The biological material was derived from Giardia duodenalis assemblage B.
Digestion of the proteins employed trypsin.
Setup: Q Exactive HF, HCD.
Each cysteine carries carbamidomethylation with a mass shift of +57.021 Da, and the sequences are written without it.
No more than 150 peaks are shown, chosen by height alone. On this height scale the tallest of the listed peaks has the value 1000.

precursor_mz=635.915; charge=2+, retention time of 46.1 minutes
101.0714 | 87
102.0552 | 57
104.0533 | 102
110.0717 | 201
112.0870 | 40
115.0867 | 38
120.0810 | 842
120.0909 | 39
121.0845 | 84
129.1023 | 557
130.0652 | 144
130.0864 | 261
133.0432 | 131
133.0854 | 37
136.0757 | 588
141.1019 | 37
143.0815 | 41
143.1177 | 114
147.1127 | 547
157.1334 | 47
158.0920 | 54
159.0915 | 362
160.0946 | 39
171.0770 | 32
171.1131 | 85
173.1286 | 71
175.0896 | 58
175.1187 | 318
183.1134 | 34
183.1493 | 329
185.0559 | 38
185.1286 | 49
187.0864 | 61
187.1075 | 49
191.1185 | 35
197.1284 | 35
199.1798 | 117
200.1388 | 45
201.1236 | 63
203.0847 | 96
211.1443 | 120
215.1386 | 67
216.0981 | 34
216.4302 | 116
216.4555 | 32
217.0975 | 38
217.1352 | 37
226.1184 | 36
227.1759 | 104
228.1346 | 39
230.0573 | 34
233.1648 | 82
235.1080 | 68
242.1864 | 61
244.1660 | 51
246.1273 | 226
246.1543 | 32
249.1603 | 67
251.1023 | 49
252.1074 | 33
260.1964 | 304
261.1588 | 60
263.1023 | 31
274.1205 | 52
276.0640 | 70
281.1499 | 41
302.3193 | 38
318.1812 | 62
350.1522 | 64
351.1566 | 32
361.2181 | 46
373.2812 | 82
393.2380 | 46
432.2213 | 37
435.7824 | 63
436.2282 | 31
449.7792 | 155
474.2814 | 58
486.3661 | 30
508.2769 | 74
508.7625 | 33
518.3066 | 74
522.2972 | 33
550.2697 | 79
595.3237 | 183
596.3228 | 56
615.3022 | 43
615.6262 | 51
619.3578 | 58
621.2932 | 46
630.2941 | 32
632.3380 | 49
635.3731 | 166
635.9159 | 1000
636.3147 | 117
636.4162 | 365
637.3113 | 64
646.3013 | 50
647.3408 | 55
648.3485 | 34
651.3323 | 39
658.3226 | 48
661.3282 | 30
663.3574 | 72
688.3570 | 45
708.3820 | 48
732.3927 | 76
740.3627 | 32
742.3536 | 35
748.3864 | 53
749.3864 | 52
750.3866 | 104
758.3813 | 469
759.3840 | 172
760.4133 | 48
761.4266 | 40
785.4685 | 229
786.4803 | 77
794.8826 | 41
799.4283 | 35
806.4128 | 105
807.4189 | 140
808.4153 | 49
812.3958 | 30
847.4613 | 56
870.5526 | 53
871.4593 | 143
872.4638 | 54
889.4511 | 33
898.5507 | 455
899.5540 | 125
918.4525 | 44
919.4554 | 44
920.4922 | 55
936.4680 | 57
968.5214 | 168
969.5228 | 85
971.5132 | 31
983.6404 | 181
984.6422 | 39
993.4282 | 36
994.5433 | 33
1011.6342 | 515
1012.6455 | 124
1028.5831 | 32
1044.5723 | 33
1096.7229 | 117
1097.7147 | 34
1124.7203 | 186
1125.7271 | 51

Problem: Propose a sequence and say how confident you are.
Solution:
1. FGLRPTILLLK, almost certain

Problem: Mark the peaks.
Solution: imm. R-NH3 = 112.0870 | imm. F = 120.0810 | imm. F iso1 = 121.0845 | y1-H2O = 129.1023 | y1-NH3 = 130.0864 | y1 = 147.1127 | b2-H2O = 187.0864 | y2-H2O = 242.1864 | y2 = 260.1964 | b3 = 318.1812 | y3 = 373.2812 | b7++ = 393.2380 | b8++ = 449.7792 | b4 = 474.2814 | y4 = 486.3661 | p++ = 635.9159 | p++ iso1 = 636.4162 | b7 = 785.4685 | a8 = 870.5526 | b8 = 898.5507 | b8 iso1 = 899.5540 | a9 = 983.6404 | a9 iso1 = 984.6422 | b9 = 1011.6342 | b9 iso1 = 1012.6455 | a10 = 1096.7229 | b10 = 1124.7203 | b10 iso1 = 1125.7271

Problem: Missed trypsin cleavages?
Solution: No.